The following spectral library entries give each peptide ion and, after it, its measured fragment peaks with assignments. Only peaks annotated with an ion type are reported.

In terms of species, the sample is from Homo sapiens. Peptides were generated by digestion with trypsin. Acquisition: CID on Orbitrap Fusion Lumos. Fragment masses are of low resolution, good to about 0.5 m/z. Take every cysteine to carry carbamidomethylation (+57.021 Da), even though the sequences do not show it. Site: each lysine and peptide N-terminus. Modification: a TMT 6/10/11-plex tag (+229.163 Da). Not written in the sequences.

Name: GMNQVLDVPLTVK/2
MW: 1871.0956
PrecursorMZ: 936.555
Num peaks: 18
376.2 22 y1
418.3 8 b2
475.2 11 y2
532.3 9 b3
576.3 18 y3
632.4 11 a4
660.2 28 b4
759.4 29 b5
786.6 97 y5
872.6 32 b6
885.6 92 y6
928.5 37 p-NH3++
970.6 10 b7-NH3
987.6 100 b7
1000.7 12 y7
1086.6 74 b8
1113.7 23 y8
1212.7 10 y9
Estimated confidence: almost certain, 99%

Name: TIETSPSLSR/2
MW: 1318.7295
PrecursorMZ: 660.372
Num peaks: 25
245.1 5 y2-NH3
303.2 5 a1
331.2 21 b1
416.4 5 a2
444.3 11 b2
542.3 9 y5-NH3
545.3 5 a3
559.3 12 y5
573.4 56 b3
628.3 16 y6-H2O
651.4 100 p-H2O++
674.4 14 b4
729.4 4 y7-H2O
743.5 14 b5-H2O
747.4 58 y7
761.4 41 b5
876.4 39 y8
877.6 6 y8 iso1
927.5 16 b7-H2O
945.5 17 b7
989.5 49 y9
1040.6 7 b8-H2O
1058.6 15 b8
1127.6 10 b9-H2O
1145.6 17 b9
Estimated confidence: almost certain, 99%